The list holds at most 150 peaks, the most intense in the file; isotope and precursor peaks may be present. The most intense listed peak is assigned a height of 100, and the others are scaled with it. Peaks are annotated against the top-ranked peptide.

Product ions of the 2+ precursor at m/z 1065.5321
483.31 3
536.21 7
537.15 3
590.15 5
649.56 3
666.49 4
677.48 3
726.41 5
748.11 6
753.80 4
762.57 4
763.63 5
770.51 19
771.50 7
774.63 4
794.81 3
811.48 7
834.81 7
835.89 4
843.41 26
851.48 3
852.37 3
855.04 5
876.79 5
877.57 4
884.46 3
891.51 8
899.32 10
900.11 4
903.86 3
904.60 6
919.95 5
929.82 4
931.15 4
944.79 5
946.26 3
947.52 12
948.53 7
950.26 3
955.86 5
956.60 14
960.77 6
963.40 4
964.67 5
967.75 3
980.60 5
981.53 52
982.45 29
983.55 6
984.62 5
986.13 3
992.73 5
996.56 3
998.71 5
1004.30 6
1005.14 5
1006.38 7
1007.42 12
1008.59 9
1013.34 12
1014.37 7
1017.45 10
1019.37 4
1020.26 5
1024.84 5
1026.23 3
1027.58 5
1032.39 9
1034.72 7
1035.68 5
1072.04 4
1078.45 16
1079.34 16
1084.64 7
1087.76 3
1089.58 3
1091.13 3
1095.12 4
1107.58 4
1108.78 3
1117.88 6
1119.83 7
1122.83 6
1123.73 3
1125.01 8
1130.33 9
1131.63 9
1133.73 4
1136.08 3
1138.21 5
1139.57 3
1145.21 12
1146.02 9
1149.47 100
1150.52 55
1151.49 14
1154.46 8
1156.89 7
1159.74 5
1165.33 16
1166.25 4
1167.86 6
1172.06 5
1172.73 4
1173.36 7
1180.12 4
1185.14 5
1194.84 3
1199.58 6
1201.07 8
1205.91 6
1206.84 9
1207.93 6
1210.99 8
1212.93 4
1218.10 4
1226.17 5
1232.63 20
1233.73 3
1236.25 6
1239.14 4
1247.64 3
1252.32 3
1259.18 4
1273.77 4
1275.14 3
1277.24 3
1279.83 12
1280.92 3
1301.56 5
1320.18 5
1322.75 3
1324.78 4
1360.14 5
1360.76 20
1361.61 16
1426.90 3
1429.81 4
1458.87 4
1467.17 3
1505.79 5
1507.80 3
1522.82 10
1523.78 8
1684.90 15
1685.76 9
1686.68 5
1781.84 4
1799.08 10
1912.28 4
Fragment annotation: y7 770.51, y8 +N 884.46, y9 +P 981.53, y12 +RAA 1279.83, y14 +GW 1522.82, b7 851.48, b8 +R 1007.42, b9 +A 1078.45, b10 +A 1149.47, b12 +PN 1360.76, b15 +PNI 1684.90, b18++ +LLN 1013.34, y14-NH3 1505.79, b10-H2O 1131.63, y7 M+1 771.50, y9 M+1 982.45, b8 M+1 1008.59, b10 M+1 1150.52, y12 M+1 1280.92, b12 M+1 1361.61, y14 M+1 1523.78, b15 M+1 1685.76
Peptide matches:
* [Acetyl]-DYSTVGWRAAPNPNILLNS [80%]

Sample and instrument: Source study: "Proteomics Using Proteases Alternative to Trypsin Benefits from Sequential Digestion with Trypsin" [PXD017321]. Biological source: Schizosaccharomyces pombe OY26. Conditions of this sample: strain: oy26; material: whole cell lysate; extract: in-gel digest with AspN. For digestion, Asp-N was used. Instrument: LTQ Orbitrap Elite (fragmentation by CID). Fragment masses are of low resolution, good to about 0.5 m/z.